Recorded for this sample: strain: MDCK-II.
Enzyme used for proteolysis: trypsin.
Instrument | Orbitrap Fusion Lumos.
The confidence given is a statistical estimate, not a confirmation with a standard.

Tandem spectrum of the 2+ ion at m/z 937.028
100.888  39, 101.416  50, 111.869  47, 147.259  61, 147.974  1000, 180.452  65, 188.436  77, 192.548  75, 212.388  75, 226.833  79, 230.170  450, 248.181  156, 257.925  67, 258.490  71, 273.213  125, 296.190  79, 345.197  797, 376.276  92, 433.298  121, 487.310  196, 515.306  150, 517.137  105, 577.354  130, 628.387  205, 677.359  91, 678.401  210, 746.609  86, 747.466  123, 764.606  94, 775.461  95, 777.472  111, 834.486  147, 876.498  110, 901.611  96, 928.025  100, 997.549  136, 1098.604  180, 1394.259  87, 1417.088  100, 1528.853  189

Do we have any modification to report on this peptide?
Yes. Reportable: a TMT 6/10/11-plex tag on the N-terminus, deamidation on N1 and a TMT 6/10/11-plex tag on K14.

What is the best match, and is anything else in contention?
(tmt)-N(deam)GLLFTYGVTGSGK(tmt)
Posterior probability: 0.99

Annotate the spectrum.
b1 at 345.20, tag ion at 230.17, y5 at 678.40, b4 at 628.39, a3 at 487.31, y13 at 1528.85, y9 at 1098.60, b3 at 515.31, y7 at 834.49, y8 at 997.55, y4 at 577.35, a5 at 747.47, y2 at 433.30, y6 at 777.47, b6 at 876.50, prec-H2O^2+ at 928.03, b5 at 775.46, y1 at 376.28

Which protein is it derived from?
Kinesin-like protein (KIF23, A0A8C0YX46), residues 105 to 118.

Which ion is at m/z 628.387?
At m/z 628.387: b4, corresponding to the first 4 residues (NGLL), charge 1+.

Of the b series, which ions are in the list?
b1, b3, b4, b5 and b6.